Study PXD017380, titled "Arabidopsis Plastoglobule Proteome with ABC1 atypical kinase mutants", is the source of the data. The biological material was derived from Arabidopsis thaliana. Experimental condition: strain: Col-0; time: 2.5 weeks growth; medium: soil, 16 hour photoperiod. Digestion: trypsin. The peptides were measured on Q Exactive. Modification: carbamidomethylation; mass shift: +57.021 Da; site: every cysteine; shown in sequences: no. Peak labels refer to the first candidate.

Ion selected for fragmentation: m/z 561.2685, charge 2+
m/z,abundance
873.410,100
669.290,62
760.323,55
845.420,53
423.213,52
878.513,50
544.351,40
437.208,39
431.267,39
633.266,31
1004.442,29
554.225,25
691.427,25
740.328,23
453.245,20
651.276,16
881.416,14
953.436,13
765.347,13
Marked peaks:
- b10, 873.410
- y6, 669.290
- b9, 760.323
- b11, 1004.442
- y5-H2O, 554.225
- y7, 740.328
- b6, 453.245
- y6-H2O, 651.276
- y10, 953.436
Shortlist:
* APAAAAPEGLMV plus an aluminium ion in place of three protons (+23.958 Da), site not determined - high